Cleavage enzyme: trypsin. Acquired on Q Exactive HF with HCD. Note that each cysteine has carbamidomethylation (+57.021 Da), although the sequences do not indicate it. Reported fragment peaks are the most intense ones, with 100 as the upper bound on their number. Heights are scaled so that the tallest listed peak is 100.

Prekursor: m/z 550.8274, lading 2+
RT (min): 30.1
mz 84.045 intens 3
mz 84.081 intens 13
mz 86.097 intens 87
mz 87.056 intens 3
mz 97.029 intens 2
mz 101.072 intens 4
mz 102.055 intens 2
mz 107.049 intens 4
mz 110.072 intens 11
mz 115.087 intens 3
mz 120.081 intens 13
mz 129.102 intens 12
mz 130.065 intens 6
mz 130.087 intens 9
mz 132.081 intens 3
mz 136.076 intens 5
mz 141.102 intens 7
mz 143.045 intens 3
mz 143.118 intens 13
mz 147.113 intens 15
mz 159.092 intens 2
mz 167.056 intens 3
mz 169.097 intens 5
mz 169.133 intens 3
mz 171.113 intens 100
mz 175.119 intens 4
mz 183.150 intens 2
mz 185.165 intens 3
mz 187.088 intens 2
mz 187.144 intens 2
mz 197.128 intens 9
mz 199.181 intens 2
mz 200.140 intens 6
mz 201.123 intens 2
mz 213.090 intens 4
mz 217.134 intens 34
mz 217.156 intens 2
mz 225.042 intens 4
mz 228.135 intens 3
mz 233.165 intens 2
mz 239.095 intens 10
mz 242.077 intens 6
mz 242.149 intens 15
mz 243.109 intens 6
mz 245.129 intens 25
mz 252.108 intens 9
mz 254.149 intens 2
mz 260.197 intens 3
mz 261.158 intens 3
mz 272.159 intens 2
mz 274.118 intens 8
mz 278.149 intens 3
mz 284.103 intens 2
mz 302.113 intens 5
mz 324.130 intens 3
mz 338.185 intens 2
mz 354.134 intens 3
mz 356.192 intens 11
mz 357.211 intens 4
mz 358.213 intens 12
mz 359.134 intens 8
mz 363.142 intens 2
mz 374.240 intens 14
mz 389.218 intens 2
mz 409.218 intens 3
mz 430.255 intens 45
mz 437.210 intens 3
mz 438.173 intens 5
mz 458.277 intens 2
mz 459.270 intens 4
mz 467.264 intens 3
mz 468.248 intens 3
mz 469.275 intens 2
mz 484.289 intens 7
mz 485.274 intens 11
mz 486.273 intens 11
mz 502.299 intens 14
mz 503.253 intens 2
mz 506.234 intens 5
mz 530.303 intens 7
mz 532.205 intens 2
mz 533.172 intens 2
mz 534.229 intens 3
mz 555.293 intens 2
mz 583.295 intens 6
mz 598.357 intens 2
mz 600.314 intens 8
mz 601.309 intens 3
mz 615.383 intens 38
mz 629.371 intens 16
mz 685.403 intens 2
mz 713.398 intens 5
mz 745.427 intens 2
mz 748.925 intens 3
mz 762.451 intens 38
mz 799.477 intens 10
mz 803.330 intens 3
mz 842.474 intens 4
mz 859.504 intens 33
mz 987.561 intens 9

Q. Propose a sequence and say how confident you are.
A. LGAPFLQNLK, 99%

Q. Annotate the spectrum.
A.
- 147.113: y1
- 260.197: y2
- 374.240: y3
- 502.299: y4
- 615.383: y5
- 762.451: y6
- 859.504: y7
- 430.255: y7^2+
- 987.561: y9
- 171.113: b2
- 242.149: b3
- 486.273: b5
- 129.102: y1-18
- 130.087: y1-17
- 357.211: y3-17
- 484.289: y4-18
- 485.274: y4-17
- 598.357: y5-17
- 745.427: y6-17
- 842.474: y7-17
- 143.118: a2
- 458.277: a5
- 141.102: internal AP-28
- 169.097: internal AP
- 200.140: internal NL-28
- 217.134: internal PF-28
- 228.135: internal NL
- 233.165: internal FL-28
- 243.109: internal QN
- 245.129: internal PF
- 261.158: internal FL
- 356.192: internal LQN
- 358.213: internal PFL
- 389.218: internal FLQ
- 469.275: internal LQNL
- 600.314: internal PFLQN
- 713.398: internal PFLQNL
- 84.045: imm(Q-17)
- 84.081: imm(K-17)
- 86.097: imm(L/I)
- 87.056: imm(N)
- 101.072: imm(Q)
- 120.081: imm(F)

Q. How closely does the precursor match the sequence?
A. The theoretical value, m/z 550.8268, yields a relative error of +1.2 ppm.

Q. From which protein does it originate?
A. Ornithine aminotransferase (OAT, Q6LFH8), residues 322 to 331.

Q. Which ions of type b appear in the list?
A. b2, b3 and b5.

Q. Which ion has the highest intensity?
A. At m/z 171.113 the ion is b2, which denotes the first 2 residues (LG), charge 1+.